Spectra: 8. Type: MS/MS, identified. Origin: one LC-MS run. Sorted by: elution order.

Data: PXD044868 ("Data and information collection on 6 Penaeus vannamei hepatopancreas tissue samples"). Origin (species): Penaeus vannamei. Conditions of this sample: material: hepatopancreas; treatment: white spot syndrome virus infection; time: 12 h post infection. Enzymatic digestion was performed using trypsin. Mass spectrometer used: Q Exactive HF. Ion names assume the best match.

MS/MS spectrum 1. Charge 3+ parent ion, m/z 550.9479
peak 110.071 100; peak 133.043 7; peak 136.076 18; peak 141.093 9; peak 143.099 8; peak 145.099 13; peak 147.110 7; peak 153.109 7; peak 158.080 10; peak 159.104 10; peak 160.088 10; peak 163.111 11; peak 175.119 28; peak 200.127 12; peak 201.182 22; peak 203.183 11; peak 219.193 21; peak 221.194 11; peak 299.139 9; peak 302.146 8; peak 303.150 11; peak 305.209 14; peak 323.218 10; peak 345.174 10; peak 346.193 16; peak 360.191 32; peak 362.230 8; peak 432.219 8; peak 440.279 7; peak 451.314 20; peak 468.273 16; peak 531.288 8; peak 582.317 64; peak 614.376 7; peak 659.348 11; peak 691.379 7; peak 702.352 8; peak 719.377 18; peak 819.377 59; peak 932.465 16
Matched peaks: 110.071 = imm(H); 133.043 = imm(C(cam)); 136.076 = imm(Y); 175.119 = y1; 360.191 = b3^2; 432.219 = y3; 440.279 = a1; 468.273 = b1; 531.288 = y4; 582.317 = b2; 659.348 = y5; 691.379 = a3; 702.352 = b3-17; 719.377 = b3; 819.377 = y6; 932.465 = y7
Interpretation: (+304.21)-YNHIC(+57.02)QVQER
Assignment confidence: almost certain, 99%
Backbone bonds with an ion: 8 of 9 | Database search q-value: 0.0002

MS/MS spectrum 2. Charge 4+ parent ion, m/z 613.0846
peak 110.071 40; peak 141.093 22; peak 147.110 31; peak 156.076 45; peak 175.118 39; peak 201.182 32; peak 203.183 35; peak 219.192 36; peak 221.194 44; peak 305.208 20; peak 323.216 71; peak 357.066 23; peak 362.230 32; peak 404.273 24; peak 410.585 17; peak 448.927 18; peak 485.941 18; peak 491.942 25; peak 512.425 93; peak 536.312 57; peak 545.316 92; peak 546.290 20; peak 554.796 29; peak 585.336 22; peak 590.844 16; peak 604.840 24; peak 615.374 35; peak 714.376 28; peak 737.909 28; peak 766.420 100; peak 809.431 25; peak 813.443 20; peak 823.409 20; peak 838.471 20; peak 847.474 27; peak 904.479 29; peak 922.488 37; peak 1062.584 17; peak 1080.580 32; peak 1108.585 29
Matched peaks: 110.071 = imm(H); 175.118 = y1; 448.927 = b8^3; 491.942 = b9^3; 585.336 = y5; 714.376 = y6; 813.443 = y7
Interpretation: (+304.21)-K(+304.21)ASGPAHSEYVEAPLER
Assignment confidence: highly likely, 90%
Backbone bonds with an ion: 6 of 16 | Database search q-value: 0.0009

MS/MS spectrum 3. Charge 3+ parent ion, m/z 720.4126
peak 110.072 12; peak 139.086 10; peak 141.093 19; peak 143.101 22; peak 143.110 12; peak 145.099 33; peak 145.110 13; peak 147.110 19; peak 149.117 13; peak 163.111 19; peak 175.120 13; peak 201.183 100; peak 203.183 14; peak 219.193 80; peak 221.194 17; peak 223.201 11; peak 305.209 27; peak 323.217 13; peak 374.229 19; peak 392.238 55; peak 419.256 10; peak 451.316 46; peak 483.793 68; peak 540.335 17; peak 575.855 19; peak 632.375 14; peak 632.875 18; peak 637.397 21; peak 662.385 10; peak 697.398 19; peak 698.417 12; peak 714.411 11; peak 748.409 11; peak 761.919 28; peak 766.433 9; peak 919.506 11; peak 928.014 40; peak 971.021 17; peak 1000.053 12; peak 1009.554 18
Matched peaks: 419.256 = b1; 451.316 = y1; 483.793 = b3^2; 540.335 = b4^2; 575.855 = b5^2; 632.875 = b6^2; 637.397 = y2; 697.398 = b7^2; 714.411 = precursor-18^3; 761.919 = b8^2; 766.433 = y3
Interpretation: (+304.21)-NK(+304.21)DLANEEWK(+304.21)
Assignment confidence: almost certain, 99%
Backbone bonds with an ion: 8 of 9 | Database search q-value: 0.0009

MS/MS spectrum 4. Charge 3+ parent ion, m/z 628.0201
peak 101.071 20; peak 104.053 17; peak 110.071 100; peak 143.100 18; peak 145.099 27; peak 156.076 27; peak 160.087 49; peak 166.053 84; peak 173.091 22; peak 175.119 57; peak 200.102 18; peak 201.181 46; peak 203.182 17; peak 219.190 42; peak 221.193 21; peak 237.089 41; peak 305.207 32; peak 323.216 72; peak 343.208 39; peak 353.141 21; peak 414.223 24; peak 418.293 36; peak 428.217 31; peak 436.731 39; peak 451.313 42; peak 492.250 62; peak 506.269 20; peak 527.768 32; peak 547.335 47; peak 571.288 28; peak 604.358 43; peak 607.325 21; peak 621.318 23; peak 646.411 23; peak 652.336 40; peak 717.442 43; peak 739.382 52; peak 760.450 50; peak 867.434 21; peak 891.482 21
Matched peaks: 101.071 = imm(Q); 175.119 = y1; 571.288 = y5; 604.358 = b3; 717.442 = b4; 739.382 = y7; 867.434 = y9
Interpretation: (+304.21)-AEVLVQAGAPAPGNQR
Assignment confidence: highly likely, 90%
Backbone bonds with an ion: 6 of 15 | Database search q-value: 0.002

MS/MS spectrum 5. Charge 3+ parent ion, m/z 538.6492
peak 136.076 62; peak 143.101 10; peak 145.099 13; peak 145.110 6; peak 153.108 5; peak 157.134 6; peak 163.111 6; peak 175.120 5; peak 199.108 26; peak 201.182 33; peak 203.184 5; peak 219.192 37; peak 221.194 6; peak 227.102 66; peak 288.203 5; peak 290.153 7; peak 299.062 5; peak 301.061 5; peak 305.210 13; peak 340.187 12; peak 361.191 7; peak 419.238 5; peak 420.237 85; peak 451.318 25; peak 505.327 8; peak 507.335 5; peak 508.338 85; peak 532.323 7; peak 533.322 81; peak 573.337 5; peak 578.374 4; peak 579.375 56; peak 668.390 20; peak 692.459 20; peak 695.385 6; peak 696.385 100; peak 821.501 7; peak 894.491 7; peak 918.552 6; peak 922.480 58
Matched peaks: 136.076 = imm(Y); 199.108 = int. PE-28; 227.102 = int. PE; 305.210 = whole tag; 340.187 = int. PEL; 420.237 = b1; 451.318 = y1; 505.327 = a2; 508.338 = y2; 533.322 = b2; 579.375 = y3; 668.390 = a3; 692.459 = y4; 696.385 = b3; 821.501 = y5; 918.552 = y6; 922.480 = b5
Interpretation: (+304.21)-DIYPELAGK(+304.21)
Assignment confidence: almost certain, 99%
Backbone bonds with an ion: 8 of 8 | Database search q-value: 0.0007

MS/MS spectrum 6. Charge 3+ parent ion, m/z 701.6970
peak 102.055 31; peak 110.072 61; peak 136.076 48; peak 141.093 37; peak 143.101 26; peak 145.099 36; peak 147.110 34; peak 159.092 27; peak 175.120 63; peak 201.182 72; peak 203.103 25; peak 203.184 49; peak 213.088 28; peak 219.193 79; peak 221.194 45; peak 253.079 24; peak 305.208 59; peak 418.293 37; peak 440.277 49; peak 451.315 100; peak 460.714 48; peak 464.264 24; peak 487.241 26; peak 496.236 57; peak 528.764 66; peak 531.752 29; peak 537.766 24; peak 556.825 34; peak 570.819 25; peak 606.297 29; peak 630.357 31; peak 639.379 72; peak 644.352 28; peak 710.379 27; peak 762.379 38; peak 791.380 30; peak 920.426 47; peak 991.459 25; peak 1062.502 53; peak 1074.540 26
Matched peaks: 102.055 = imm(E); 451.315 = y1; 556.825 = y8^2; 639.379 = y3; 791.380 = b5; 920.426 = b6; 991.459 = b7; 1062.502 = b8
Interpretation: (+304.21)-GNEDAEAAVGFVGMK(+304.21)
Assignment confidence: highly likely, 90%
Backbone bonds with an ion: 6 of 14 | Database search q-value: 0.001

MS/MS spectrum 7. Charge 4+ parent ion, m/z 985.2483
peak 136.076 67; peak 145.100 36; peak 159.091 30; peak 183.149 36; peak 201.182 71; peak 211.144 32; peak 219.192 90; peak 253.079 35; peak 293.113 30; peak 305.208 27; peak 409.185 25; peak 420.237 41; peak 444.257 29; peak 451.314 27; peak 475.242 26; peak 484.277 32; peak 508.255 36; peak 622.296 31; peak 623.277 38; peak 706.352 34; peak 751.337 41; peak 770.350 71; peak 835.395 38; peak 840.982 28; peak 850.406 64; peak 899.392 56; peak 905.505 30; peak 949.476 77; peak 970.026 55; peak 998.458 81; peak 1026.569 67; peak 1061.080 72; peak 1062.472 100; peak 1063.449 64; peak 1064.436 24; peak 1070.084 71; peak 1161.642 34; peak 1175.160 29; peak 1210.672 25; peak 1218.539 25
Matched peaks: 136.076 = imm(Y); 183.149 = int. PL-28; 211.144 = int. PL; 293.113 = int. YE; 409.185 = y3; 420.237 = b1; 444.257 = y4-64; 508.255 = y4; 622.296 = b3; 623.277 = y5; 706.352 = y6-64; 751.337 = b4; 770.350 = y6; 835.395 = y7-64; 840.982 = b10^2; 850.406 = b5; 899.392 = y7; 905.505 = b11^2; 949.476 = b6; 970.026 = b12^2; 998.458 = y8-64; 1026.569 = b13^2; 1061.080 = b14-18^2; 1070.084 = b14^2; 1161.642 = b8; 1175.160 = b16^2; 1210.672 = b17^2; 1218.539 = y10
Interpretation: (+304.21)-DSDEVVIVSK(+304.21)EELSPLAGQDGVYEFDVM(+15.99)SR
Assignment confidence: almost certain, 99%
Backbone bonds with an ion: 19 of 29 | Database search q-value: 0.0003

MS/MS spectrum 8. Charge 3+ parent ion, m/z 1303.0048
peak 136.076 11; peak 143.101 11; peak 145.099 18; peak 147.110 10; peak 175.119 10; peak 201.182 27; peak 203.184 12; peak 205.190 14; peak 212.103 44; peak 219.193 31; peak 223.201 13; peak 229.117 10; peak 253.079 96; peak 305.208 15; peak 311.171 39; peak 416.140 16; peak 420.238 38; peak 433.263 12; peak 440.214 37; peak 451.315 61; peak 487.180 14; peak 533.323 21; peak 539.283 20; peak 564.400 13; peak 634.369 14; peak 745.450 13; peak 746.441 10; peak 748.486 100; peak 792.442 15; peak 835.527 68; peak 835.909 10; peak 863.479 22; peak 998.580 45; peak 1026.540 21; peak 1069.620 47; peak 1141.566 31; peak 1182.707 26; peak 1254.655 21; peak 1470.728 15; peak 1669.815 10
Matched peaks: 136.076 = imm(Y); 212.103 = int. PN; 229.117 = int. DL; 311.171 = int. PNV; 420.238 = b1; 440.214 = int. PNVE; 451.315 = y1; 533.323 = b2; 539.283 = int. PNVEV; 564.400 = y2; 634.369 = b3; 746.441 = y11-18^2; 748.486 = y4; 792.442 = b5; 835.527 = y5; 863.479 = b6; 998.580 = y6; 1026.540 = b7; 1069.620 = y7; 1141.566 = b8; 1182.707 = y8; 1254.655 = b9; 1470.728 = b11; 1669.815 = b13
Interpretation: (+304.21)-DITGTAYDLTDQASLDSDPNVEVIAYSPSLK(+304.21)
Assignment confidence: almost certain, 99%
Backbone bonds with an ion: 17 of 30 | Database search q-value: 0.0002